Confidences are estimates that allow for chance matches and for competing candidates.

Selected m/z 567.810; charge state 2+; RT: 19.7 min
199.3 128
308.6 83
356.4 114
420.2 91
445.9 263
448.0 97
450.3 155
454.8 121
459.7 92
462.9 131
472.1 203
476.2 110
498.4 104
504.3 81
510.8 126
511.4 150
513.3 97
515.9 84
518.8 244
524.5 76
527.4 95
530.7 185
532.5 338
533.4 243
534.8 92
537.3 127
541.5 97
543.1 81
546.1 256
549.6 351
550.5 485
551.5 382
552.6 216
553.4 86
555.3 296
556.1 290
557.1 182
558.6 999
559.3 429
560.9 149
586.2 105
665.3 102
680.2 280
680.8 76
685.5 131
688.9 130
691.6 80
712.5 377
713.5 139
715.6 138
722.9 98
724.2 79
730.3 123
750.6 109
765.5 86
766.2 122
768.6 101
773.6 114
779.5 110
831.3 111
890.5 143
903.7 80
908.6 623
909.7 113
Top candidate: LIEVDDER(+10)K(+8) [95%]
Bond coverage: 5 of 8; Precursor neutral mass: 1133.605 Da
Ion assignments: 199.3 is a2, 356.4 is b3, 450.3 is y3, 454.8 is y7^2, 511.4 is y8^2, 558.6 is precursor-H2O^2, 680.2 is y5, 685.5 is b6, 779.5 is y6, 908.6 is y7, 909.7 is y7 M+1

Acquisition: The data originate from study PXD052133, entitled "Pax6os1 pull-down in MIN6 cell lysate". Material from Mus musculus was analysed. Recorded for this sample: strain: MIN6; material: cell lysate; treatment: RNA pull-down; bait: Pax6os1 (heavy) mixed with Slc16a1 3' UTR control (light). Protease used: trypsin. The spectra come from Orbitrap Fusion, and fragmentation was by CID. Fragment masses are of low resolution, good to about 0.5 m/z.